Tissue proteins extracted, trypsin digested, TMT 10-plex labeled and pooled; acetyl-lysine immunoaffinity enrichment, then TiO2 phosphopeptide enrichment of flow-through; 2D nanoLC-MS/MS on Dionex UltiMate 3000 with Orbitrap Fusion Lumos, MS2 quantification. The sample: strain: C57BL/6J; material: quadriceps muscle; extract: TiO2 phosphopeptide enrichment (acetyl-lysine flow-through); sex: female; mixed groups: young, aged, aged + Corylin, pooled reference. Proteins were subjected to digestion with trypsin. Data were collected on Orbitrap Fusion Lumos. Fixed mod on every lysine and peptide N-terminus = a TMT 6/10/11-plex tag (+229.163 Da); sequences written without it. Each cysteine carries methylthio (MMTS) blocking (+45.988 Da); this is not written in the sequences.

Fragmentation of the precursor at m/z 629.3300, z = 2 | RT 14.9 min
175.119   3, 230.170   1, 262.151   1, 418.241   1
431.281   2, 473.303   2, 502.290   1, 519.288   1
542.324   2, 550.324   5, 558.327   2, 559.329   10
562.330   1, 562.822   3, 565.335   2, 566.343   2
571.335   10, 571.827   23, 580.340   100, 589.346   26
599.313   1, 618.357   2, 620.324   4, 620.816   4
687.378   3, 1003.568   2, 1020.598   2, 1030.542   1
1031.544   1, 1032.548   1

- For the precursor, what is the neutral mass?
  1256.645 Da, i.e. (m/z − 1.00728) × 2.

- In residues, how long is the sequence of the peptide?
  It contains 9 residues.

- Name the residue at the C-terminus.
  Arginine, written R.

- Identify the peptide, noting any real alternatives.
  SRS(+79.97)VTGVSR (good, 95%)

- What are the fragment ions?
  y1+ 175.12, tag ion 230.17, y2+ 262.15, y4+ 418.24, b2+ 473.30, y5+ 519.29, b3-H3PO4+ 542.32, precursor-H3PO4++ 580.34, y6+ 618.36, precursor-H2O++ 620.32, precursor-NH3++ 620.82, y7-H3PO4+ 687.38